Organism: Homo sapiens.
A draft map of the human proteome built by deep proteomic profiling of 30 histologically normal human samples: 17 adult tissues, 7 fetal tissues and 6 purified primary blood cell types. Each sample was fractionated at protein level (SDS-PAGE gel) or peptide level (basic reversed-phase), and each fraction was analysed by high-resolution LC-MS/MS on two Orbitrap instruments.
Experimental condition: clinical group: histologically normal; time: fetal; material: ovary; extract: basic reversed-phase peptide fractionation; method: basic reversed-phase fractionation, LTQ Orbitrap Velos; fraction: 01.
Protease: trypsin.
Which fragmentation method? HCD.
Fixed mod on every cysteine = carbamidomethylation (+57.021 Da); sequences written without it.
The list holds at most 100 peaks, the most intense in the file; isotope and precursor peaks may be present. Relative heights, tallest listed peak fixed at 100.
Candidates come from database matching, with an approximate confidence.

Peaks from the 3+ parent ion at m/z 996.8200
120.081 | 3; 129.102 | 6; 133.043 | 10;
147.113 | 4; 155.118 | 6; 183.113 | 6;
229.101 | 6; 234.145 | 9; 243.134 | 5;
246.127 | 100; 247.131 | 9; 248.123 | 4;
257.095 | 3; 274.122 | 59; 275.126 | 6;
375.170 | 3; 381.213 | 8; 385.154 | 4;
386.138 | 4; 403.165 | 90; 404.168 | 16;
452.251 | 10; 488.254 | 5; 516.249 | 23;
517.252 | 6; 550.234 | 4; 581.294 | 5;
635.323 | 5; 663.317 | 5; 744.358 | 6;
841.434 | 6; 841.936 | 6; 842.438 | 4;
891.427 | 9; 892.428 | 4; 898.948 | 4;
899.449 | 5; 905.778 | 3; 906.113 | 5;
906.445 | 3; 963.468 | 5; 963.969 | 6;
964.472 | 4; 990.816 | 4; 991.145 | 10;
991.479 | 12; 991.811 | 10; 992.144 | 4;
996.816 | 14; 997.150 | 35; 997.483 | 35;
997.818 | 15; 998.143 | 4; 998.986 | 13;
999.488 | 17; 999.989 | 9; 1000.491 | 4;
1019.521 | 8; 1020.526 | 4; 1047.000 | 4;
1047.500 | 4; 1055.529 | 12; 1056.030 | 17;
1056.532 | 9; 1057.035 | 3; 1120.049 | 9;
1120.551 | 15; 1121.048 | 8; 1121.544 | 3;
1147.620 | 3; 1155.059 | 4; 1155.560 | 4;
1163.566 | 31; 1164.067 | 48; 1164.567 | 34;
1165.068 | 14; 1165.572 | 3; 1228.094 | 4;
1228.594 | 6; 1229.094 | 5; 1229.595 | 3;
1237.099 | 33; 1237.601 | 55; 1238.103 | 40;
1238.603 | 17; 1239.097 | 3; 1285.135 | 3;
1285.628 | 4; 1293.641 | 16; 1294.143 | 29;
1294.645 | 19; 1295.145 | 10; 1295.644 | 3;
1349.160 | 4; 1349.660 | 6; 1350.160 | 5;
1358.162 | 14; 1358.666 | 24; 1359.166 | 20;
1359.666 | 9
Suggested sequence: CLELFSELAEDKENYKKFYEAFSK, probability 99%
PTMs: only the fixed ones
Molecular formula: C137H202N30O43S
Precursor mass error: +4.0 ppm
Matched intensity: 95%
Species: Homo sapiens
Measured neutral mass: 2987.438 Da
Order taken from the database: C1-L2, K12-Y15
Assigned peaks: y1 = 147.113, y2 = 234.145, y3 = 381.213, y4 = 452.251, y5 = 581.294, y6 = 744.358, y7 = 891.427, y8 = 1019.521, y9 = 1147.620, y13++ = 841.434, y14++ = 898.948, y15++ = 963.468, y16++ = 998.986, y17++ = 1055.529, y18++ = 1120.049, y19++ = 1163.566, y20++ = 1237.099, y21++ = 1293.641, y22++ = 1358.162, y22+++ = 905.778, b2 = 274.122, b3 = 403.165, b4 = 516.249, b5 = 663.317, y1-H2O = 129.102, y20-H2O++ = 1228.094, y21-NH3++ = 1285.135, y22-H2O++ = 1349.160, b3-H2O = 385.154, a1 = 133.043, a2 = 246.127, a3 = 375.170, a4 = 488.254, a5 = 635.323, precursor-H2O+++ = 990.816, precursor-NH3+++ = 991.145, precursor+++ = 996.816, internal-LE = 243.134, immonium F = 120.081, a2 iso1 = 247.131, b2 iso1 = 275.126, b3 iso1 = 404.168, b4 iso1 = 517.252, y13++ iso1 = 841.936, y13++ iso2 = 842.438, y7 iso1 = 892.428, y14++ iso1 = 899.449, y22+++ iso1 = 906.113, y22+++ iso2 = 906.445, y15++ iso1 = 963.969, y15++ iso2 = 964.472, precursor-NH3+++ iso1 = 991.479, precursor-NH3+++ iso2 = 991.811, precursor-NH3+++ iso3 = 992.144, precursor+++ iso1 = 997.150, precursor+++ iso2 = 997.483, precursor+++ iso3 = 997.818, y16++ iso1 = 999.488, y16++ iso2 = 999.989, y16++ iso3 = 1000.491, y8 iso1 = 1020.526, y17++ iso1 = 1056.030, y17++ iso2 = 1056.532, y17++ iso3 = 1057.035, y18++ iso1 = 1120.551, y18++ iso2 = 1121.048, y18++ iso3 = 1121.544, y19++ iso1 = 1164.067, y19++ iso2 = 1164.567, y19++ iso3 = 1165.068, y20-H2O++ iso1 = 1228.594, y20-H2O++ iso2 = 1229.094, y20-H2O++ iso3 = 1229.595, y20++ iso1 = 1237.601, y20++ iso2 = 1238.103, y20++ iso3 = 1238.603, y21-NH3++ iso1 = 1285.628, y21++ iso1 = 1294.143, y21++ iso2 = 1294.645, y21++ iso3 = 1295.145, y22-H2O++ iso1 = 1349.660, y22-H2O++ iso2 = 1350.160, y22++ iso1 = 1358.666, y22++ iso2 = 1359.166, y22++ iso3 = 1359.666